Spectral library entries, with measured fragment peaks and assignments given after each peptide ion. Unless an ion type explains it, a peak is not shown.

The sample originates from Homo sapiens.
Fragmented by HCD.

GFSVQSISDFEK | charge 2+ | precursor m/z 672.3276
	101.071=220 [imm Q]
	120.081=619 [imm F]
	129.103=193 [y1-18]
	130.086=119 [y1-17]
	147.113=335 [y1]
	159.113=528 [SV-28 internal]
	173.129=96 [SI-28 internal]
	177.102=952 [a2]
	187.108=239 [SV internal]
	201.124=110 [SI internal]
	205.097=643 [b2]
	228.134=198 [VQ internal]
	258.145=111 [y2-18]
	274.118=783 [b3-18]
	276.155=123 [y2]
	292.129=608 [b3]
	373.186=259 [b4-18]
	423.224=250 [y3]
	468.229=163 [y8-18(2+)]
	477.235=102 [y8(2+)]
	538.249=154 [y4]
	625.282=604 [y5]
	738.362=281 [y6]
	825.397=999 [y7]
	935.450=247 [y8-18]
	936.432=663 [y8-17]
	953.459=666 [y8]
	1052.531=188 [y9]
	1139.552=315 [y10]
Confidence in the match: very strong

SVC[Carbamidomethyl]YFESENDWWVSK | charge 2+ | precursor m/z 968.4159
	133.043=868 [imm C(cam)]
	136.076=184 [imm Y]
	147.113=165 [y1]
	159.093=147 [imm W]
	159.113=528 [a2]
	187.108=378 [b2]
	216.134=87 [y2-18]
	234.145=794 [y2]
	260.108=41 [VC[Carbamidomethyl] internal]
	277.118=75 [FE internal]
	283.143=114 [YF-28 internal]
	296.106=939 [C[Carbamidomethyl]Y-28 internal]
	311.139=81 [YF internal]
	319.144=89 [a3]
	324.101=516 [C[Carbamidomethyl]Y internal]
	328.114=41 [ESE-18 internal]
	329.128=41 [b3-18]
	333.213=410 [y3]
	346.123=183 [ESE internal]
	347.138=999 [b3]
	416.156=105 [NDW internal]
	471.170=371 [C[Carbamidomethyl]YF internal]
	482.207=79 [a4]
	488.194=65 [DWW internal]
	492.192=96 [b4-18]
	510.204=122 [b4]
	519.293=711 [y4]
	600.209=140 [C[Carbamidomethyl]YFE internal]
	602.236=70 [NDWW internal]
	639.262=73 [b5-18]
	705.369=432 [y5]
	820.403=117 [y6]
	934.445=306 [y7]
	1063.488=273 [y8]
	1132.513=77 [y9-18]
	1150.517=758 [y9]
	1261.543=187 [y10-18]
	1279.559=678 [y10]
	1409.605=70 [y11-17]
	1426.628=749 [y11]
	1589.701=288 [y12]
	1590.693=342 [y12 13C]
	1749.724=76 [y13]
	1750.726=138 [y13 13C]
Confidence in the match: very strong

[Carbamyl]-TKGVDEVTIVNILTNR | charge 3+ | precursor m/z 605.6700
	175.119=94 [y1]
	187.144=108 [TI-28 internal]
	200.139=73 [NI-28 internal]
	214.119=105 [VN internal]
	215.139=88 [TI internal]
	228.135=71 [NI internal]
	273.156=87 [b2]
	289.162=80 [y2]
	327.203=62 [IVN internal]
	390.210=358 [y3]
	428.213=333 [b8-18(2+)]
	437.220=158 [b8(2+)]
	484.757=231 [b9-18(2+)]
	486.267=45 [y4-17]
	493.764=45 [b9(2+)]
	503.294=758 [y4]
	543.301=63 [b10(2+)]
	544.273=69 [b5]
	616.378=296 [y5]
	648.349=180 [b12-17(2+)]
	655.302=57 [b6-18]
	656.288=65 [b6-17]
	673.314=181 [b6]
	713.397=87 [b13(2+)]
	730.420=999 [y6]
	754.370=49 [b7-18]
	755.358=46 [b7-17]
	772.382=131 [b7]
	812.459=118 [y7-17]
	829.490=638 [y7]
	855.420=442 [b8-18]
	873.431=214 [b8]
	942.576=163 [y8]
	968.511=82 [b9-18]
	986.518=72 [b9]
	1043.621=127 [y9]
Confidence in the match: very strong

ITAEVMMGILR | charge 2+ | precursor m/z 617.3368
	145.097=55 [TA-28 internal]
	173.091=226 [TA internal]
	175.118=214 [y1]
	187.143=426 [a2]
	197.127=384 [b2-18]
	201.085=62 [AE internal]
	215.137=302 [b2]
	268.163=232 [b3-18]
	300.153=63 [AEV internal]
	302.131=189 [TAE internal]
	401.199=79 [TAEV internal]
	415.214=77 [b4]
	458.304=334 [y4]
	514.288=62 [b5]
	589.344=469 [y5]
	720.384=762 [y6]
	819.458=615 [y7]
	948.498=521 [y8]
	1019.528=999 [y9]
Confidence in the match: very strong

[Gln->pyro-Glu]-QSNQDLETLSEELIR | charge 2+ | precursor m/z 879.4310
	175.119=257 [y1]
	243.109=64 [NQ internal]
	243.133=35 [LE internal]
	288.203=151 [y2]
	295.103=62 [b3-18]
	313.115=188 [b3]
	330.141=162 [SNQ internal]
	358.136=44 [NQD internal]
	401.287=113 [y3]
	424.144=51 [b4-17]
	441.173=264 [b4]
	530.332=116 [y4]
	539.173=379 [b5-17]
	556.199=999 [b5]
	651.278=39 [b6-18]
	652.260=41 [b6-17]
	659.372=214 [y5]
	746.402=764 [y6]
	859.485=320 [y7]
	881.363=60 [b8-18]
	943.506=46 [y8-17]
	960.537=957 [y8]
	1071.571=161 [y9-18]
	1089.576=784 [y9]
	1202.663=335 [y10]
	1317.689=297 [y11]
Confidence in the match: very strong

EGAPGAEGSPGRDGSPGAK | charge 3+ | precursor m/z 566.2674
	102.055=59 [a1]
	127.087=50 [PG-28 internal]
	129.103=126 [y1-18]
	130.087=88 [y1-17]
	147.113=182 [y1]
	155.082=129 [PG internal]
	159.077=20 [a2]
	169.061=96 [b2-18]
	187.072=222 [b2]
	218.152=13 [y2]
	221.128=22 [y5-18(2+)]
	226.119=90 [GAP internal]
	240.098=21 [b3-18]
	258.109=50 [b3]
	327.166=16 [a4]
	337.153=37 [b4-18]
	355.162=61 [b4]
	372.226=93 [y4]
	394.173=40 [b5-18]
	471.247=70 [y10(2+)]
	480.568=999 [y16(3+)]
	514.761=36 [y11(2+)]
	516.277=15 [y6]
	534.262=16 [y12-18(2+)]
	543.271=177 [y12(2+)]
	598.794=14 [y13-18(2+)]
	607.795=195 [y13(2+)]
	643.313=107 [y14(2+)]
	643.813=129 [y14(2+) 13C]
	662.818=40 [y15-18(2+)]
	671.822=509 [y15(2+)]
	711.340=19 [y16-18(2+)]
	720.349=421 [y16(2+)]
	941.486=73 [y10]
	1085.533=33 [y12]
Confidence in the match: very strong